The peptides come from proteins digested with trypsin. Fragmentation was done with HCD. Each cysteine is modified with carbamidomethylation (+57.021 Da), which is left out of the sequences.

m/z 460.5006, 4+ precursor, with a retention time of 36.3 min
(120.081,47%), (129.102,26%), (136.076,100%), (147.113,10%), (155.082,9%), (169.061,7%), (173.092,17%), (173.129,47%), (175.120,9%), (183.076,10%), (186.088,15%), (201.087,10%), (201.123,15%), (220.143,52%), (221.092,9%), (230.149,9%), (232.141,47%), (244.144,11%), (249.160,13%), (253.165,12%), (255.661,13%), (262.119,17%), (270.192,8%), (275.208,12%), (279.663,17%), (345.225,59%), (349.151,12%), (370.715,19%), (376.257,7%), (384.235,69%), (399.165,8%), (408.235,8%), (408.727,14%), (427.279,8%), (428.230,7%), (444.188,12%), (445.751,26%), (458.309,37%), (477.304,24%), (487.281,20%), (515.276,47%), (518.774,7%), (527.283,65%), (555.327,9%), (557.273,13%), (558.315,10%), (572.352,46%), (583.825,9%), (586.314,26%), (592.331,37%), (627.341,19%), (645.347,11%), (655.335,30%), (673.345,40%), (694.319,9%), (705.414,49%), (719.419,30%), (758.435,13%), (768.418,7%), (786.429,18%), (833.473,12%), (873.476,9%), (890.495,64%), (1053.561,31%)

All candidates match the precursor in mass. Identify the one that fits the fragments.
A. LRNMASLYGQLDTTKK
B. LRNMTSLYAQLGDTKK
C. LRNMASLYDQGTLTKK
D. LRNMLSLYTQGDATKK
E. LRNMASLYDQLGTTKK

A
A count of matched b and y ions gives 19 for A, 7 for B, 15 for C, 6 for D and 16 for E.

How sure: 99%
Marked peaks: 136.076 [imm(Y)], 384.235 [b3], 527.283 [y9 2+], 890.495 [y8], 705.414 [y6], 173.129 [internal SL-CO], 515.276 [b4], 673.345 [b6], 592.331 [y5], 1053.561 [y9], 655.335 [b6-H2O], 129.102 [y1-H2O], 445.751 [y8 2+], 586.314 [b5], 477.304 [y4], 487.281 [a4], 627.341 [y11 2+], 786.429 [b7], 186.088 [internal GQ], 201.123 [internal SL], 408.727 [y7-NH3 2+], 758.435 [a7], 349.151 [internal YGQ], 275.208 [y2], 253.165 [b2-NH3], 833.473 [y7], 645.347 [a6], 147.113 [y1], 558.315 [a5], 221.092 [internal YG], 583.825 [y10 2+], 230.149 [y4-H2O 2+], 873.476 [y8-NH3], 270.192 [b2], 408.235 [y7-H2O 2+], 518.774 [y9-NH3 2+], 768.418 [b7-H2O], 376.257 [y3]